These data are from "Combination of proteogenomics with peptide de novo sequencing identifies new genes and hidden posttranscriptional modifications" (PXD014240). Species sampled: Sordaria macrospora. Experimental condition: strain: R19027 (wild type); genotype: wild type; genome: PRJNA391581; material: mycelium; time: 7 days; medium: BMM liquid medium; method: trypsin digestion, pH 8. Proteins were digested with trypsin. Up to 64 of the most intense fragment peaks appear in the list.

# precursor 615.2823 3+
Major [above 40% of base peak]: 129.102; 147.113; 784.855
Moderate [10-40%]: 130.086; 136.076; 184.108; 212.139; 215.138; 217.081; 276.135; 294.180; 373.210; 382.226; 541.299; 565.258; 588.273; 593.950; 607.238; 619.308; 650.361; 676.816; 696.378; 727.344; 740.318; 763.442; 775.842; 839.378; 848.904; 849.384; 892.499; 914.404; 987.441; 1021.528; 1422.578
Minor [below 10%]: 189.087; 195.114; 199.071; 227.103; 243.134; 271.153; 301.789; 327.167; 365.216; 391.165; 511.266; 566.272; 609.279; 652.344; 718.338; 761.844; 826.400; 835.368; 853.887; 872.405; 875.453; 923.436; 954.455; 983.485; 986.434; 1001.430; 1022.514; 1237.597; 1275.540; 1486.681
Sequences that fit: {"M[+15.9949]KDTDSEEEIREAFK": "99%"}
PTMs: oxidation on M1
Calculated mass: 1842.8306 Da
Precursor error: -3.0 ppm
Explained intensity: 71%
Cleavages seen: 12 of 14
Protein's organism: Sordaria macrospora
Measured neutral mass: 1842.825 Da
Marked peaks: 129.10 -> y1-H2O, 130.09 -> y1-NH3, 147.11 -> y1, 189.09 -> internal DT-CO, 199.07 -> internal DT-H2O, 212.14 -> b2-CH4SO, 215.14 -> internal EI-CO, 217.08 -> internal DT, 243.13 -> internal EI, 276.14 -> b2, 294.18 -> y2, 327.17 -> b3-CH4SO, 365.22 -> y3, 382.23 -> y6 2+, 391.17 -> b3, 511.27 -> y8 2+, 566.27 -> y14 3+, 593.95 -> prec-CH4SO 3+, 607.24 -> b5, 609.28 -> prec-H2O 3+, 619.31 -> y10 2+, 650.36 -> y5, 676.82 -> y11 2+, 718.34 -> y12-H2O 2+, 727.34 -> y12 2+, 740.32 -> b12 2+, 763.44 -> y6, 775.84 -> b13 2+, 784.86 -> y13 2+, 848.90 -> y14 2+, 849.38 -> b14 2+, 875.45 -> y7-NH3, 892.50 -> y7, 1021.53 -> y8, 1237.60 -> y10